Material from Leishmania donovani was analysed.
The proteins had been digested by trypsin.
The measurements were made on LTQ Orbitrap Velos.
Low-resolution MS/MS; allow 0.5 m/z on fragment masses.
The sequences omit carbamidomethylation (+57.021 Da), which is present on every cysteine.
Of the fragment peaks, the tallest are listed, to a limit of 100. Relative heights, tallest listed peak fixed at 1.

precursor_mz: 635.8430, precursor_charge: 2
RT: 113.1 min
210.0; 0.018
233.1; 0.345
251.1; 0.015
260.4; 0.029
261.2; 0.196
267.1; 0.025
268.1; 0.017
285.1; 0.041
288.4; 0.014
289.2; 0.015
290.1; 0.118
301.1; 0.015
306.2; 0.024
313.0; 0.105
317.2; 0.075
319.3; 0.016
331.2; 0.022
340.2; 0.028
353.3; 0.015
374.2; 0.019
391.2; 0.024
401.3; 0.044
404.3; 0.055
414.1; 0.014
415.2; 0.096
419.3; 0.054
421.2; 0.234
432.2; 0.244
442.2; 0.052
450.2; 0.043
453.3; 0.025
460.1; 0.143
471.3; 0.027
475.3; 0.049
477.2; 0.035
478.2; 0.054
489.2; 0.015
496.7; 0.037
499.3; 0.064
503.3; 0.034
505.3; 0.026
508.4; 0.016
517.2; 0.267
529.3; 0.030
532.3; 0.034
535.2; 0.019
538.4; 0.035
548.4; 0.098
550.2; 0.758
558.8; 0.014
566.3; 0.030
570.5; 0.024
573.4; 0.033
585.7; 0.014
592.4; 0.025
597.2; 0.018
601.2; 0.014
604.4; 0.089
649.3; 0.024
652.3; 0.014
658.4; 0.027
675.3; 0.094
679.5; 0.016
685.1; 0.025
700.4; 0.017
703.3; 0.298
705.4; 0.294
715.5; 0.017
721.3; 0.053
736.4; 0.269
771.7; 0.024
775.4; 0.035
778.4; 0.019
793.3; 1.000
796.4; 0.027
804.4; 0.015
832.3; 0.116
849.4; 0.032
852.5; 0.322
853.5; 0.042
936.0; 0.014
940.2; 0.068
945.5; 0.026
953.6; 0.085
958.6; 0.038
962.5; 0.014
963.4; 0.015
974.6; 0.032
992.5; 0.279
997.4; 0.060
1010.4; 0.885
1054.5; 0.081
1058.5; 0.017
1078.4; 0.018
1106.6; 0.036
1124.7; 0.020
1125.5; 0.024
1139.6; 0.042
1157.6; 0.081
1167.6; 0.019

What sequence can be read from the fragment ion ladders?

The precursor at m/z 635.8430 with charge 2+ has a neutral mass of 1269.671 Da.

The y series is read from the C-terminus and starts from water plus a proton (19.018):
y? 317.2: +298.2 = residues left unassigned
y? 404.3: +87.1 = S
y? 475.3: +71.0 = A
y? 604.4: +129.1 = E
y? 705.4: +101.0 = T
y? 852.5: +147.1 = F
y? 953.6: +101.1 = T
y? 1010.4: +56.8 = G
y? 1157.6: +147.2 = F
From the final y ion to the whole peptide (MH+): 113.1 = L/I

Stepping through the b ions from the N-terminus, beginning from a proton (1.007):
b2 261.2: +260.2 = a mass that would fit E + M, or F + L/I, or L/I + M(+15.99), or P + Y
b4 419.3: +158.1 = a mass that would fit A + S, or G + T
b5 566.3: +147.0 = F
b7 796.4: +230.1 = a mass that would fit D + D, or E + T, or M + V

These singly charged ions give only part of the sequence: LFGTFTEAS<gap 298.2>. L stands for leucine or isoleucine, which have the same mass.

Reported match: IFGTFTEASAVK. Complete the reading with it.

Gap 298.2 -> AVK (298.200)
The peptide's calculated mass is 1269.661 Da.

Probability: 0.99
Assigned peaks:
mz,ion
1010.4,y10
233.1,a2
852.5,y8
705.4,y7
992.5,y10-H2O
261.2,b2
290.1,a3
548.4,b5-H2O
604.4,y6
953.6,y9
1157.6,y11
317.2,y3
404.3,y4
419.3,b4
475.3,y5
401.3,b4-H2O
1139.6,y11-H2O
853.5,y8 isotope
1106.6,b11-H2O
538.4,a5
849.4,b8-H2O
566.3,b5
796.4,b7
391.2,a4
649.3,b6-H2O